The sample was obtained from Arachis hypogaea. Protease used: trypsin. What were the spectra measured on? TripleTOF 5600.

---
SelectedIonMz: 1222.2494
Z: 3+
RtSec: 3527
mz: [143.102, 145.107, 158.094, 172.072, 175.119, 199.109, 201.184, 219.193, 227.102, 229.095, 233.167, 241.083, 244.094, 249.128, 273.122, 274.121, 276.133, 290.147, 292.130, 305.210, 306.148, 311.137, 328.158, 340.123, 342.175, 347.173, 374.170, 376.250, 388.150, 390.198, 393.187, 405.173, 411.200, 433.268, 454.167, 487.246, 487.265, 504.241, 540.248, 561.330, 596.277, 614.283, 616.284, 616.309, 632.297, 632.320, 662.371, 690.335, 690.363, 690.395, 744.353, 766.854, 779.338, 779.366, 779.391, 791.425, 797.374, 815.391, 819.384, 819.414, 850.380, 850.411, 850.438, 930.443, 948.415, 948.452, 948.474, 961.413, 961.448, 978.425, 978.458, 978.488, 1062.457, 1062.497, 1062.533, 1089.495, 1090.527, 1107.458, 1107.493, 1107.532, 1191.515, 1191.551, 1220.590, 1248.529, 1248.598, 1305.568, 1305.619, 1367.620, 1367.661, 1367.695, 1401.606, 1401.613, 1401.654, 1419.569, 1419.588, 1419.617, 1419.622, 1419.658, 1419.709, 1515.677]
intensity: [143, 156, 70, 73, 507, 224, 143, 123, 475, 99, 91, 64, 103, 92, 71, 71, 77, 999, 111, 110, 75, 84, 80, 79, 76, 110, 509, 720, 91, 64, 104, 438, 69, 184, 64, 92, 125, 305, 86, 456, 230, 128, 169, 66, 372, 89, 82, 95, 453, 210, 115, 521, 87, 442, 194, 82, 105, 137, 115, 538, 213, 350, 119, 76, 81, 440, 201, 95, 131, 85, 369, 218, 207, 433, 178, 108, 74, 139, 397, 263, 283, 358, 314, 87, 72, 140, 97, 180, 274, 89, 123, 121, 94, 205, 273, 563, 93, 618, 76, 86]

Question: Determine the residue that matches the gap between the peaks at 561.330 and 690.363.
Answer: gap=129.033; residue=glutamate (E); residue mass=129.043

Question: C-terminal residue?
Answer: R, that is, arginine.

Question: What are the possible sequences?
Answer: (itraq8)-AGQEEENEGGNIFSGFTPEFLEQAFQVDDR (confidence 99%)

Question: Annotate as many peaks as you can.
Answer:
- 158.09: y1-NH3
- 172.07: int(GN)
- 175.12: y1
- 199.11: int(TP)
- 227.10: int(PE)
- 229.10: int(GGN)
- 244.09: int(EN)
- 273.12: y2-NH3
- 274.12: int(FSG-H2O)
- 276.13: int(FQ)
- 290.15: y2
- 292.13: int(FSG)
- 305.21: tag ion
- 342.18: int(GGNI)
- 347.17: int(QAF)
- 374.17: int(PEF)
- 376.25: b1
- 388.15: y3-NH3
- 405.17: y3
- 433.27: b2
- 504.24: y4
- 561.33: b3
- 614.28: y5-H2O
- 632.30: y5
- 690.36: b4
- 744.35: int(PEFLEQ)
- 779.37: y6
- 797.37: y13++
- 819.41: b5
- 850.41: y7
- 930.44: b6-H2O
- 948.45: b6
- 961.45: y8-NH3
- 978.46: y8
- 1062.50: b7
- 1089.50: y9-H2O
- 1107.49: y9
- 1191.55: b8
- 1220.59: y10
- 1305.57: b10
- 1367.66: y11
- 1401.61: b11-H2O
- 1419.62: b11
- 1515.68: b12-NH3

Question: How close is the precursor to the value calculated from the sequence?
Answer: That is an error of +9.7 ppm, since the calculated m/z is 1222.2375.